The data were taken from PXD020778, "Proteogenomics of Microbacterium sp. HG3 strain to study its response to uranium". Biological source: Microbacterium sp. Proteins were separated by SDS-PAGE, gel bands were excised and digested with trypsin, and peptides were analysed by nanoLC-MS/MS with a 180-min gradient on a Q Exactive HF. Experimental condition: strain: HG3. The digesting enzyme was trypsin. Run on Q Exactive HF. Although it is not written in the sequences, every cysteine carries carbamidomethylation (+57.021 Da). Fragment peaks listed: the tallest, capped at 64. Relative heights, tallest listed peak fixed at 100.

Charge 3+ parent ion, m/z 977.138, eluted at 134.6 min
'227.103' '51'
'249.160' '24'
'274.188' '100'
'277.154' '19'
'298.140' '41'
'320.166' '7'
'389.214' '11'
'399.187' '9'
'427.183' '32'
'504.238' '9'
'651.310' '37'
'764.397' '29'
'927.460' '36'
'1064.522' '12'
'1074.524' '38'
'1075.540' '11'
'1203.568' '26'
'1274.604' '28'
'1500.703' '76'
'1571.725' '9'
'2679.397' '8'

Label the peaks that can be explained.
- 227.103: PE internal
- 249.160: a2
- 274.188: y2
- 277.154: b2
- 298.140: APE internal
- 389.214: y3
- 427.183: PEAE internal
- 504.238: y4
- 651.310: y5
- 764.397: y6
- 927.460: y7
- 1064.522: b11
- 1074.524: y8
- 1203.568: y9
- 1274.604: y10
- 1500.703: y12
- 1571.725: y13

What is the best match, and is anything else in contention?
#1 YLASTGIADTAFFAPEAEFYIFDDVR | 99%